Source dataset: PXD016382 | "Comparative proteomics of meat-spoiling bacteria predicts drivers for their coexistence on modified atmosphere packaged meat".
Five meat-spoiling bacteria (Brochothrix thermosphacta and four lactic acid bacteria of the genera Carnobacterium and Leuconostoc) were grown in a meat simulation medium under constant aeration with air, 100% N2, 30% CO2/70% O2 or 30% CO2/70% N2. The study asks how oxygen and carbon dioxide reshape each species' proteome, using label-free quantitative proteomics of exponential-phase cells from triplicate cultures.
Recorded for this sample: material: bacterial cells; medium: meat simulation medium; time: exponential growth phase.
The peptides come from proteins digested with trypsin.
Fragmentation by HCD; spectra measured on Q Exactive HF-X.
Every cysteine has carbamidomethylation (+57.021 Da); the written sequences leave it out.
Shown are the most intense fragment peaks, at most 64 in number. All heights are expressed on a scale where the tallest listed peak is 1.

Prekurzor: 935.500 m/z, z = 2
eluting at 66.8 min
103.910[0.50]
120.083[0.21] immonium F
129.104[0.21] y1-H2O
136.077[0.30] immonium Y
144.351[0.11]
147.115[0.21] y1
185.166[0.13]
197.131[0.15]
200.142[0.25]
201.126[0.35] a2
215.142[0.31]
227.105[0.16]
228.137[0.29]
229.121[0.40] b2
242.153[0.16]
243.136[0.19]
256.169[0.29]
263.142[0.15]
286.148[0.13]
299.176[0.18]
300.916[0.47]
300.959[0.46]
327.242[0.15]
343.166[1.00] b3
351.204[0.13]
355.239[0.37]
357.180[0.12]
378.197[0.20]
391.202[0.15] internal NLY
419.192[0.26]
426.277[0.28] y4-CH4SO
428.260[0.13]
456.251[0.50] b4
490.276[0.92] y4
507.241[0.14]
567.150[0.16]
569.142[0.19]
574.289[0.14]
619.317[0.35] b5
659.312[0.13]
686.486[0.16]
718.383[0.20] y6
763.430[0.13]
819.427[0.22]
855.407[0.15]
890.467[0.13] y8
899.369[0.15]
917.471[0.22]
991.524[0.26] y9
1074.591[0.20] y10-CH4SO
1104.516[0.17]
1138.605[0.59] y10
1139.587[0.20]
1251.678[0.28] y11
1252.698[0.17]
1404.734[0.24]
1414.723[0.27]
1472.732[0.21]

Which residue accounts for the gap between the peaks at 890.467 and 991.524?
Gap 101.057: threonine (T), residue mass 101.048.

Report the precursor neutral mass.
Applying (m/z − 1.00728) × 2 yields 1868.985 Da.

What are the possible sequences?
DINLYIFTATLDPM[Oxidation]VK (99%)